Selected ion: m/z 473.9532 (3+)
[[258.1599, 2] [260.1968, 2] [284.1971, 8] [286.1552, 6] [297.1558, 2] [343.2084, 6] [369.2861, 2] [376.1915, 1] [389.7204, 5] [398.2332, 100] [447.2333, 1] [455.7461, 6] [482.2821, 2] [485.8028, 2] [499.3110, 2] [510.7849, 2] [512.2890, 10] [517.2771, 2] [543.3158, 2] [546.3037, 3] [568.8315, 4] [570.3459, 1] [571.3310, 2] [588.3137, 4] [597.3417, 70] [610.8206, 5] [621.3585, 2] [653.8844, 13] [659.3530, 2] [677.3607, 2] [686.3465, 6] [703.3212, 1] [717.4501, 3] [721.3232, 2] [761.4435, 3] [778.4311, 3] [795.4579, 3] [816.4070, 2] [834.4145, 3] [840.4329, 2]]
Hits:
1. LLGLIDPQAPARR: 0.99
Elemental formula: C63H110N20O17 | Calculated monoisotopic mass: 1418.8358 Da | Mass error: +1.4 ppm | Bond coverage: 8 of 12 | From protein: Acetyltransferase, GNAT family (MXAN_1079, Q1DDD4) | Position in protein: 187-199
Identified fragments: 284.1971 -> b3; 297.1558 -> internal PQA; 389.7204 -> y7-NH3++; 398.2332 -> y7++; 447.2333 -> y8-NH3++; 455.7461 -> y8++; 482.2821 -> y4-NH3; 499.3110 -> y4; 512.2890 -> y9++; 568.8315 -> y10++; 570.3459 -> y5; 597.3417 -> y11++; 653.8844 -> y12++; 778.4311 -> y7-NH3; 795.4579 -> y7

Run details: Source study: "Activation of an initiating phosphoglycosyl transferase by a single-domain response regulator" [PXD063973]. Sample source (organism): Myxococcus xanthus DK 1622. Digestion was done with trypsin. Fragmentation by HCD; spectra measured on Orbitrap Exploris 480.